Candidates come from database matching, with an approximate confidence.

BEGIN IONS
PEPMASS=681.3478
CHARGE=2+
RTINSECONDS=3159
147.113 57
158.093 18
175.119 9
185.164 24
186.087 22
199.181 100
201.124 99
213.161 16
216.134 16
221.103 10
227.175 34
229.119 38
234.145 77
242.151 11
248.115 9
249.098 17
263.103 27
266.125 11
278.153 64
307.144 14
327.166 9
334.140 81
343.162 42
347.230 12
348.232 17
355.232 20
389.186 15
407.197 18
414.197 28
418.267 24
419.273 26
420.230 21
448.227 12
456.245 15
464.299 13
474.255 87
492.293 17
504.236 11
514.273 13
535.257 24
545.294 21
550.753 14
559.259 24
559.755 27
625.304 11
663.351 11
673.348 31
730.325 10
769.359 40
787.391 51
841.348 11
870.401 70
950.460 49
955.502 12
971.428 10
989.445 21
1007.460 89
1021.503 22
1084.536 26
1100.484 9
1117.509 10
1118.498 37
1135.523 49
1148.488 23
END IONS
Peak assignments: 147.11 y1+ +K | 278.15 y2+ +M | 407.20 y3+ +E | 535.26 y4+ +Q | 769.36 y6+ +SF | 870.40 y7+ +T | 1007.46 y8+ +H | 504.24 y8++ | 1135.52 y9+ +Q | 227.18 b2+ +II | 355.23 b3+ +Q | 492.29 b4+ +H | 955.50 b8+ | 1084.54 b9+ +E | 389.19 y3-H2O+ | 989.45 y8-H2O+ | 1117.51 y9-H2O+ | 1118.50 y9-NH3+ | 559.26 y9-H2O++ | 559.76 y9-NH3++ | 663.35 b6-NH3+ | 199.18 a2+ | 464.30 a4+ | 242.15 int(IQ) | 266.13 int(QH)
Possible sequences:
#1 IIQHTSFQEMK: 0.99
Mods: none; Chemical formula: C60H96N16O18S; Intensity explained: 44%; Backbone bonds with an ion: 8 of 10; Neutral mass: 1360.681 Da
Likely co-fragmented peptide: DINAYNGAAPTEK (2+), giving 229.12 b2+ | 343.16 b3+ | 414.20 b4+ | 474.26 y4+ | 545.29 y5+ | 673.35 y7+ | 787.39 y8+ | 950.46 y9+

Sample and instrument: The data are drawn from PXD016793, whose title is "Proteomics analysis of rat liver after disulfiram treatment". Biological source: Rattus norvegicus. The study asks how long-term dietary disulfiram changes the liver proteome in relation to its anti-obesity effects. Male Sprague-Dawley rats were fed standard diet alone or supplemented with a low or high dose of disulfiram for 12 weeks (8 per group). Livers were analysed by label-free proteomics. Conditions of this sample: strain: Sprague-Dawley; material: liver; treatment: disulfiram; dose: 100 mg/kg body weight; medium: standard diet; time: 12 weeks. Digestion: trypsin. Note that the data were acquired on Q Exactive with HCD fragmentation.